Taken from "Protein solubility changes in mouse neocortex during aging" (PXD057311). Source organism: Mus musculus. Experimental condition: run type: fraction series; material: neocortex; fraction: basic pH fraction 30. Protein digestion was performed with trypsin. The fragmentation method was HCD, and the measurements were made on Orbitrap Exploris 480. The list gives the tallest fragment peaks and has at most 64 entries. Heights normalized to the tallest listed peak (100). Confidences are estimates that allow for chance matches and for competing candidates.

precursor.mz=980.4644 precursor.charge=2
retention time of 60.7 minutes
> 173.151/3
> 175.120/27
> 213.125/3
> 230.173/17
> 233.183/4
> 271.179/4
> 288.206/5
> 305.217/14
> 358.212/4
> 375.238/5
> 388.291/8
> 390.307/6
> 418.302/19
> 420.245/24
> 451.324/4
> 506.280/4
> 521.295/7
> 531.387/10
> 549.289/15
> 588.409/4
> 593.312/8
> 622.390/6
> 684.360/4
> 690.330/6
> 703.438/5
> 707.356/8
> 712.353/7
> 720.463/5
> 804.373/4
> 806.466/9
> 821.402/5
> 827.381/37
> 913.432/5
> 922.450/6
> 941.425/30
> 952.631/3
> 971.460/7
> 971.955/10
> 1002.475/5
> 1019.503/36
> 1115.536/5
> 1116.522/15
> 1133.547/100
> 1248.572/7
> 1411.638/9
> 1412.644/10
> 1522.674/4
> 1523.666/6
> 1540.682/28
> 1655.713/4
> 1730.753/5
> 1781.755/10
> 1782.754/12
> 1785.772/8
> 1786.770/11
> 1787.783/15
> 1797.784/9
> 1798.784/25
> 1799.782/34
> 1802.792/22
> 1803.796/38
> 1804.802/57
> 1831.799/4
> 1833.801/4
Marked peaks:
m/z 175.120: y1+
m/z 271.179: y2-NH3+
m/z 288.206: y2+
m/z 305.217: cleaved tag
m/z 358.212: y3-NH3+
m/z 375.238: y3+
m/z 420.245: b1+
m/z 506.280: y4+
m/z 521.295: a2+
m/z 549.289: b2+
m/z 593.312: y5+
m/z 684.360: a3+
m/z 690.330: y6-NH3+
m/z 707.356: y6+
m/z 712.353: b3+
m/z 804.373: y7-NH3+
m/z 821.402: y7+
m/z 827.381: b4+
m/z 913.432: a5+
m/z 922.450: y8+
m/z 941.425: b5+
m/z 971.460: p-H2O++
m/z 971.955: p-NH3++
m/z 1002.475: y9-NH3+
m/z 1019.503: y9+
m/z 1115.536: y10-H2O+
m/z 1116.522: y10-NH3+
m/z 1133.547: y10+
m/z 1248.572: y11+
m/z 1411.638: y12+
m/z 1412.644: y12+ isotope
m/z 1522.674: y13-H2O+
m/z 1523.666: y13-NH3+
m/z 1540.682: y13+
Interpretation: [TMTpro]-DEYDNPTNNSMSLR, probability 0.99
Error: +9.1 ppm
Explained intensity: 56%
Cleavages seen: 13 of 13
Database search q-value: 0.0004
Protein: Apoptosis-resistant E3 ubiquitin protein ligase 1 (Arel1, Q8CHG5)
Residues: 193-206
Protein's organism: Mus musculus
Stretches of unproven order: none